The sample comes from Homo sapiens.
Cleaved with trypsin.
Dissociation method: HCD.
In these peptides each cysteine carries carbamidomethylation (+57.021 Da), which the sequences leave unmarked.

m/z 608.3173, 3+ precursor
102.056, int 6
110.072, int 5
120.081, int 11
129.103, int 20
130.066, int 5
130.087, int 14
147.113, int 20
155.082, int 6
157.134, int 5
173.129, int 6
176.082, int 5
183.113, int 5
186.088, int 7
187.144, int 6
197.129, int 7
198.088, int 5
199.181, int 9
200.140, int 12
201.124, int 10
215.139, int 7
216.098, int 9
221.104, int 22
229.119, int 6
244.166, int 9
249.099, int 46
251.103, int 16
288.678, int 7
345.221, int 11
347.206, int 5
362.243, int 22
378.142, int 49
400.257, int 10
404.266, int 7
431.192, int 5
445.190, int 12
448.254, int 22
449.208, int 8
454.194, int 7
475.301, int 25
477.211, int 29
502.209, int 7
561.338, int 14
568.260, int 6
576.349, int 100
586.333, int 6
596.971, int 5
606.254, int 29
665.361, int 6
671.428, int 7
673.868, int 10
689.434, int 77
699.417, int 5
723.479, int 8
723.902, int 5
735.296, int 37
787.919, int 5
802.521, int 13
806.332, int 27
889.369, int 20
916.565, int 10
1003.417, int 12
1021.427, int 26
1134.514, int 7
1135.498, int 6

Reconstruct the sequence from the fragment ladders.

For the precursor at m/z 608.3173 in charge state 3+, the neutral mass is 1821.930 Da.

The y ions, taken from the C-terminus, build up from water plus a proton (19.018):
y1 147.113: +128.095 = K
y3 404.266: +257.153 = a gap that may be E + K, or R + T (this step gives no order)
y4 475.301: +71.035 = A
y5 576.349: +101.048 = T
y6 689.434: +113.085 = L/I
y7 802.521: +113.087 = L/I
y8 916.565: +114.044 = N
MH+ exceeds the last y ion by 906.37, corresponding to residues not identified by this step

Starting from a proton (1.007), the b series reads from the N-terminus:
b2 249.099: +248.092 = a gap that may be M(+15.99) + T (this step gives no order)
b3 378.142: +129.043 = E
b4 477.211: +99.069 = V
b5 606.254: +129.043 = E
b6 735.296: +129.042 = E
b7 806.332: +71.036 = A
b9 1021.427: +215.095 = a gap that may be N + T, or Q + S (this step gives no order)
b10 1134.514: +113.087 = L/I

The complement of y 916.565 lies 101.05 from b 806.332: T

These steps get as far as (248.092 Da)EVEEATNLLTA(257.153 Da)K, leaving the gaps open. L stands for leucine or isoleucine, which have the same mass.

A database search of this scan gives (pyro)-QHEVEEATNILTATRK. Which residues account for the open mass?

(pyro)-QH accounts for the 248.092 gap (calc. 248.091).
TR accounts for the 257.153 gap (calc. 257.149).
Calculated mass 1821.922 Da; observed 1821.930 Da.

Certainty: 0.99
Annotation: 102.056 Imm-E | 110.072 Imm-H | 129.103 y1-H2O | 130.087 y1-NH3 | 147.113 y1 | 187.144 int LT-CO | 197.129 int LT-H2O | 198.088 int TN-H2O | 201.124 int EV-CO | 215.139 int LT | 216.098 int TN | 221.104 a2 | 229.119 int EV | 249.099 b2 | 288.678 y5++ | 345.221 y6++ | 378.142 b3 | 404.266 y3 | 445.190 b8-H2O++ | 454.194 b8++ | 475.301 y4 | 477.211 b4 | 502.209 b9-H2O++ | 576.349 y5 | 606.254 b5 | 665.361 y12-NH3++ | 671.428 y6-H2O | 673.868 y12++ | 689.434 y6 | 735.296 b6 | 787.919 y14++ | 802.521 y7 | 806.332 b7 | 889.369 b8-H2O | 916.565 y8 | 1003.417 b9-H2O | 1021.427 b9 | 1134.514 b10